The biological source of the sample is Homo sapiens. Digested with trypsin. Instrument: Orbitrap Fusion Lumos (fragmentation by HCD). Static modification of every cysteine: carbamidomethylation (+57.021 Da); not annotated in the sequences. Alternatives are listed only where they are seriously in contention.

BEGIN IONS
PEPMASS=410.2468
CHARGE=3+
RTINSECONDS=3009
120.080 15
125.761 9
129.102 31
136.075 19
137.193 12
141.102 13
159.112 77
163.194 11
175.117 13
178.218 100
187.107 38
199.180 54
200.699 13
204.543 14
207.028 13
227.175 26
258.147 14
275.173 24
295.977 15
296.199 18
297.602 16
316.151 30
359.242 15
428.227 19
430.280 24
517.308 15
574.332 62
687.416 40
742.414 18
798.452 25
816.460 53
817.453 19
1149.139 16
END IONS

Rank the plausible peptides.
ILSVELGK[GG]QK
Est. probability: 0.99

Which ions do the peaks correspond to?
y2 (275.173) | y3 (517.308) | y4 (574.332) | y5 (687.416) | y6 (816.460) | b2 (227.175) | y1-H2O (129.102) | y2-NH3 (258.147) | y6-H2O (798.452) | b3-H2O (296.199) | a2 (199.180) | internal SVE (316.151) | internal GK[GG]Q (428.227)

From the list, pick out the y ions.
y2, y3, y4, y5 and y6.